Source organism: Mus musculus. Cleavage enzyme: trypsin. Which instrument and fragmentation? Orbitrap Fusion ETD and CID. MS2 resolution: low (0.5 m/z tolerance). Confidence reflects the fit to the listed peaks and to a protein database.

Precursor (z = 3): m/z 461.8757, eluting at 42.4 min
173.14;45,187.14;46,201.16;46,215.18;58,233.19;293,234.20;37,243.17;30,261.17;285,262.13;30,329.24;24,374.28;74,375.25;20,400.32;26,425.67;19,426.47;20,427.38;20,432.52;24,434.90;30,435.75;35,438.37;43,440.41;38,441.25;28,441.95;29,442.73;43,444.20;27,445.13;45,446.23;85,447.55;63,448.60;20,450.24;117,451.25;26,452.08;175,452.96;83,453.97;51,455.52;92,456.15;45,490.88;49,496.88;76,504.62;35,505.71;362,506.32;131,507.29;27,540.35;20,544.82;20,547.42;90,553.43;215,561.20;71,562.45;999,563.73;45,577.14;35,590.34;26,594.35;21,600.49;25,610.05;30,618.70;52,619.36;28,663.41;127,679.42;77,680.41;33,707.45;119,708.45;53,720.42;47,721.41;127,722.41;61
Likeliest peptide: (ac)-MDDSEKDFNLK, 0.65
Ion assignments:
ion	m/z
y3	374.28
b8^2	505.71
b9^2	562.45
a2 or y4^2	261.17
y3 M+1	375.25